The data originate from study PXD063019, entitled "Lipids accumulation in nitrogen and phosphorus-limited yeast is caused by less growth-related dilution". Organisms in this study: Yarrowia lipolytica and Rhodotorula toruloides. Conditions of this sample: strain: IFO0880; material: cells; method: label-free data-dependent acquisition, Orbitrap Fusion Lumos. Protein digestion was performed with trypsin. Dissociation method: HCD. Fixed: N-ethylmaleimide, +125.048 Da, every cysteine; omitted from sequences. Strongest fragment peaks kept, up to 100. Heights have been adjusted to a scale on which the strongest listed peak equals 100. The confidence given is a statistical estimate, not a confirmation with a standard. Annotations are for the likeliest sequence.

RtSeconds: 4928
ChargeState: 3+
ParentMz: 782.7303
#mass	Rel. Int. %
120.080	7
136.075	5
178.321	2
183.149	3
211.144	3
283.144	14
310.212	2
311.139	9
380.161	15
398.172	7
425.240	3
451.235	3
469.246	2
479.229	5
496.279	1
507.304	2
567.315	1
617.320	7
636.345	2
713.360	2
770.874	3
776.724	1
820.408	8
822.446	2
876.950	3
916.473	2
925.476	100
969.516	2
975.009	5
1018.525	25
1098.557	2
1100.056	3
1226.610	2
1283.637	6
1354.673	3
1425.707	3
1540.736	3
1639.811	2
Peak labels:
507.304  y_4
636.345  y_5 +E
822.446  y_7 +SV
969.516  y_8 +F
1098.557  y_9 +E
1226.610  y_10 +Q
1283.637  y_11 +G
1354.673  y_12 +A
1425.707  y_13 +A
713.360  y_13^2+
1540.736  y_14 +D
770.874  y_14^2+
1639.811  y_15 +V
820.408  y_15^2+
876.950  y_16^2+ +I
925.476  y_17^2+ +P
975.009  y_18^2+ +V
1018.525  y_19^2+ +S
1100.056  y_20^2+ +Y
311.139  b_2 +FY
398.172  b_3 +S
916.473  y_17-18^2+
380.161  b_3-18
479.229  b_4-18
283.144  a_2
776.724  parent-18^3+
183.149  int(PI-28)
211.144  int(PI)
310.212  int(VPI)
425.240  int(PIVD)
496.279  int(PIVDA)
567.315  int(PIVDAA)
120.080  immonium F
136.075  immonium Y
Proposed peptide: FYSVPIVDAAGQEFSVEGFRK
Match confidence: 0.99
Mods: none
Molecular formula: C109H160N26O32
Matched intensity: 95%
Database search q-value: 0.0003
Source protein: Acyltransferase ChoActase/COT/CPT (FGENESH: predicted gene_10.16, A0A0K3CK59)
Position in protein: 264-284
Organism: Rhodotorula toruloides
Observed mass: 2345.169 Da
Order not shown by the fragments: S15-V16, G18-K21